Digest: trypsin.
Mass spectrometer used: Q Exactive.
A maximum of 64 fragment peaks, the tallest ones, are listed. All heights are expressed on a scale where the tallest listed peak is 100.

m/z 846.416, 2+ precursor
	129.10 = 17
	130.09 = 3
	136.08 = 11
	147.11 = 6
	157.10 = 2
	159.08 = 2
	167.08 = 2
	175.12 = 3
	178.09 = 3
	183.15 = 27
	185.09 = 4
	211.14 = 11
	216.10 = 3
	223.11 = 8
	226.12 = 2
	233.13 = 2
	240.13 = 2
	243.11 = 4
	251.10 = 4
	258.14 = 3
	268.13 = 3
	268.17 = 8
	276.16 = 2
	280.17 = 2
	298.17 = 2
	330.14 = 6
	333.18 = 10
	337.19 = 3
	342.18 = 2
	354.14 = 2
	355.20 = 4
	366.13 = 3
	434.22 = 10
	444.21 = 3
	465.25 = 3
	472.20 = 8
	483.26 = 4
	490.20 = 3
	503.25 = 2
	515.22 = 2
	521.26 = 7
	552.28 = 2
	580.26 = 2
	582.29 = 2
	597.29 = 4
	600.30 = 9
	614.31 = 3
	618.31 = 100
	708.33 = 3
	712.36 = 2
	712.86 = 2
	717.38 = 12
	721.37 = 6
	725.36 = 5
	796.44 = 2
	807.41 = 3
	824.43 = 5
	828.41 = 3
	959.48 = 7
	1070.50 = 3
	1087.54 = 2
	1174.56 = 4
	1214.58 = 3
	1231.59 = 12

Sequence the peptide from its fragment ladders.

Precursor at m/z 846.416 and 2+, hence neutral mass 1690.817 Da.

We read the y series from the C-terminus, starting from water plus a proton (19.018):
y1 147.11: +128.09 = K
y2 276.16: +129.05 = E
y3 333.18: +57.02 = G
y4 434.22: +101.04 = T
y5 521.26: +87.04 = S
y6 618.31: +97.05 = P
y7 717.38: +99.07 = V
y9 959.48: +242.10 = a gap consistent with N + Q
y10 1087.54: +128.06 = Q
y11 1174.56: +87.02 = S
y12 1231.59: +57.03 = G
The whole peptide (MH+) lies 460.23 above the last y ion, matching unidentified residues

That gives [460.23 Da]GSQ[242.10 Da]VPSTGEK; these steps do not settle the rest.

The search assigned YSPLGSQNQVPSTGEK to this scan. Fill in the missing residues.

460.23 Da is YSPL, whose residues add up to 460.232.
242.10 Da is NQ, whose residues add up to 242.102.
Its calculated mass is 1690.816 Da, and the precursor gives 1690.817.

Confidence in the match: confident
Matched peaks: 129.10 (y(1)-H2O); 130.09 (y(1)-NH3); 136.08 (imm(Y)); 147.11 (y(1)); 157.10 (int(SP-CO)); 159.08 (int(TG)); 167.08 (int(SP-H2O)); 183.15 (int(PL-CO)); 185.09 (int(SP)); 211.14 (int(PL)); 216.10 (int(SQ)); 223.11 (a(2)); 243.11 (int(QN)); 251.10 (b(2)); 258.14 (y(2)-H2O); 268.17 (int(PLG)); 276.16 (y(2)); 280.17 (int(SPL-H2O)); 298.17 (int(SPL)); 330.14 (b(3)-H2O); 333.18 (y(3)); 342.18 (int(NQV)); 355.20 (int(SPLG)); 434.22 (y(4)); 472.20 (int(PSTGE)); 503.25 (y(5)-H2O); 521.26 (y(5)); 600.30 (y(6)-H2O); 618.31 (y(6)); 712.36 (y(14)-H2O++); 712.86 (y(14)-NH3++); 717.38 (y(7)); 721.37 (y(14)++); 828.41 (y(8)-NH3); 959.48 (y(9)); 1070.50 (y(10)-NH3); 1087.54 (y(10)); 1174.56 (y(11)); 1231.59 (y(12))